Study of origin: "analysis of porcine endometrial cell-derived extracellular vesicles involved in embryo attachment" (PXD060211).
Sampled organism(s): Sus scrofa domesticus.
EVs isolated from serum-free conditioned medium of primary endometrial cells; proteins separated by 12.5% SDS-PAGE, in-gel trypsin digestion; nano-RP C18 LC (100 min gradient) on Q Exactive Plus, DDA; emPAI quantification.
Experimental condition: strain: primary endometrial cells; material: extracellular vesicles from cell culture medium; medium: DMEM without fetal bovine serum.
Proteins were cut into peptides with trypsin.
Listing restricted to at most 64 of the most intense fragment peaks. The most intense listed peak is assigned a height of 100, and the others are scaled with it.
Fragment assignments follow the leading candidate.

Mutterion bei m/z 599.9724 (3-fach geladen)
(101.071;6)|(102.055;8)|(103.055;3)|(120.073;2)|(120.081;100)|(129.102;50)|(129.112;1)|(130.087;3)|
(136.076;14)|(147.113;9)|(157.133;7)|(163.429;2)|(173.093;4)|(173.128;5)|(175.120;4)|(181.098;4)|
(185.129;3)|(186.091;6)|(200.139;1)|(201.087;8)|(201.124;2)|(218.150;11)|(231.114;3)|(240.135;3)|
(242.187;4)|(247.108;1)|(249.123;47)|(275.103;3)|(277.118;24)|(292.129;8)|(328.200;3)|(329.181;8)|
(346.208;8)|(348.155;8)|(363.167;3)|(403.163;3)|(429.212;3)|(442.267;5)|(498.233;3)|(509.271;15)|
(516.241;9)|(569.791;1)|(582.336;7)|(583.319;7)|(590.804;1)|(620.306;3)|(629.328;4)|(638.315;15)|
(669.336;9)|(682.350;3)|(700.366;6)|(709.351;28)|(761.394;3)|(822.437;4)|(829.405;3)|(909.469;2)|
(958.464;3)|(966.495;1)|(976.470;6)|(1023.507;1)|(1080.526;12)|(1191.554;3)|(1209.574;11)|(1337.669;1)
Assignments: 101.071 [Q immonium], 102.055 [E immonium], 120.081 [F immonium], 129.102 [y1-18], 130.087 [y1-17], 136.076 [Y immonium], 147.113 [y1], 157.133 [internal-AL-28], 173.093 [internal-EA-28], 185.129 [internal-AL], 200.139 [y2-18], 201.087 [internal-EA], 201.124 [y2-17], 218.150 [y2], 242.187 [internal-LK], 249.123 [a2], 277.118 [b2], 292.129 [internal-YQ], 328.200 [y3-18], 329.181 [y3-17], 346.208 [y3], 348.155 [b3], 363.167 [internal-YQA], 442.267 [internal-EALK], 509.271 [y4], 620.306 [y5-18], 638.315 [y5], 669.336 [y13^2+], 700.366 [b6-18], 709.351 [y6], 761.394 [y15^2+], 822.437 [y7], 909.469 [y8], 958.464 [b10-18], 966.495 [y9], 976.470 [b10], 1023.507 [y10], 1080.526 [y11], 1191.554 [y12-18], 1209.574 [y12], 1337.669 [y13]
Hits:
  FEALKEGGGSLAEYQAK (prob. 0.99)
Formula: C80H124N20O27; Matched intensity: 85%; Cleavages seen: 15 of 16; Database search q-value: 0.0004